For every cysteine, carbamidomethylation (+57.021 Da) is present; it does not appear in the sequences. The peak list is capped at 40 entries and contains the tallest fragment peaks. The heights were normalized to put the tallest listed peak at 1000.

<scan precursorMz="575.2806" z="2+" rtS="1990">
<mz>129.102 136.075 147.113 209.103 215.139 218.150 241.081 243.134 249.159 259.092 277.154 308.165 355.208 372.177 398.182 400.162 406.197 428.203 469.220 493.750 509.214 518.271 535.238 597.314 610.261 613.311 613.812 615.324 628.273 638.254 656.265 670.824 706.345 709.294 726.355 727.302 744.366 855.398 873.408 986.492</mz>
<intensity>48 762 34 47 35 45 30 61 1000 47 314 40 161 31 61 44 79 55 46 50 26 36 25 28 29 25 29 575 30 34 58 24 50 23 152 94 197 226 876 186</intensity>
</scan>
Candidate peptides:
#1 YLEEPYHAK - 99%
PTMs: none
Molecular formula: C54H76N12O16
Calculated mass: 1148.5502 Da
Explained intensity: 91%
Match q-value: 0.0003
Protein's organism: Candida albicans
Neutral mass: 1148.547 Da
Residues whose order the peaks leave open: none
Peak assignments:
* 147.113 = y1
* 218.150 = y2
* 355.208 = y3
* 518.271 = y4
* 615.324 = y5
* 308.165 = y5++
* 744.366 = y6
* 873.408 = y7
* 986.492 = y8
* 493.750 = y8++
* 277.154 = b2
* 406.197 = b3
* 535.238 = b4
* 129.102 = y1-H2O
* 726.355 = y6-H2O
* 855.398 = y7-H2O
* 428.203 = y7-H2O++
* 249.159 = a2
* 209.103 = int HA
* 215.139 = int LE-CO
* 241.081 = int EE-H2O
* 243.134 = int LE
* 259.092 = int EE
* 372.177 = int LEE
* 398.182 = int PYH
* 469.220 = int PYHA
* 136.075 = Y immonium

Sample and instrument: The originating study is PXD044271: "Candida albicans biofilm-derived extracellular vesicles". Sample source (organism): Candida albicans. Biofilm EVs (20 µg protein) lysed in SDS with sonication, TCA precipitated, SP3 bead cleanup, DTT/IAA, Trypsin/Lys-C digestion; nanoLC (PepMap C18) coupled to Q Exactive, data-dependent MS/MS, Mascot search against Swiss-Prot Fungi. The sample: strain: SC5314; material: biofilm-derived extracellular vesicles; medium: RPMI 1640 with HEPES; time: 48 h biofilm growth. The protease here was trypsin. MS/MS acquired on Q Exactive HF.